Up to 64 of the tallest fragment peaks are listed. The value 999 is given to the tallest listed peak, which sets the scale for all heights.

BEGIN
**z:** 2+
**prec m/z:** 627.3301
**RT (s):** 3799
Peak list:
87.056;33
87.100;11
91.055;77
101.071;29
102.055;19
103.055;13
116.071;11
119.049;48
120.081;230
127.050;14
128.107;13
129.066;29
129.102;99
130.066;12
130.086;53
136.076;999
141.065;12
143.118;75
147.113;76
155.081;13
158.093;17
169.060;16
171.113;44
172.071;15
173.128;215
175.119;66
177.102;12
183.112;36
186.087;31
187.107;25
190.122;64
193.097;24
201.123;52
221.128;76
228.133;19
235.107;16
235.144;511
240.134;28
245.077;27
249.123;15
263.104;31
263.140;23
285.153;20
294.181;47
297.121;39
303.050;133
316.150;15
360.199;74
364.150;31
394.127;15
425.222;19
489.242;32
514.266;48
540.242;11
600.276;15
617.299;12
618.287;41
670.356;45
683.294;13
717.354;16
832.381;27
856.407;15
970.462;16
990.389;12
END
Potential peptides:
  LGINGEGVGYFK | very strong, 99%
Modifications: none
Precursor error: +0.4 ppm
Explained intensity: 47%
Bonds covered: 6 of 11
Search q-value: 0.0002
Protein match: 23S rRNA (Uracil-5-)-methyltransferase RumA (rumA, A0A0B6AMA0)
Location: 23-34
Taxon: Priestia megaterium
Interpreted peaks: 87.056 = Imm-N; 102.055 = Imm-E; 120.081 = Imm-F; 129.102 = y1-H2O; 130.086 = y1-NH3; 136.076 = Imm-Y; 143.118 = a2; 147.113 = y1; 171.113 = b2; 172.071 = int NG; 228.133 = int IN; 285.153 = int GIN; 294.181 = y2; 514.266 = y4; 670.356 = y6; 970.462 = y9
Likely also present: SLDEGQAVTFDVEEGQR, charge 3, m/z 627.29; its peaks: 175.119 = y1; 201.123 = b2; 316.150 = b3; 360.199 = y3; 489.242 = y4; 618.287 = y5; 717.354 = y6; 832.381 = y7

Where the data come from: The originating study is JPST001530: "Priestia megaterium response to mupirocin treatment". Source species: Priestia megaterium NBRC 15308 = ATCC 14581. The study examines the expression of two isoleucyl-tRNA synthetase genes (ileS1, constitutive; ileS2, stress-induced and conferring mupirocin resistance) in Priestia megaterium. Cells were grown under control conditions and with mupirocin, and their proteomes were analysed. Sample details: strain: NBRC 15308 (ATCC 14581). The enzyme used for digestion was trypsin. The measurements were made on Q Exactive.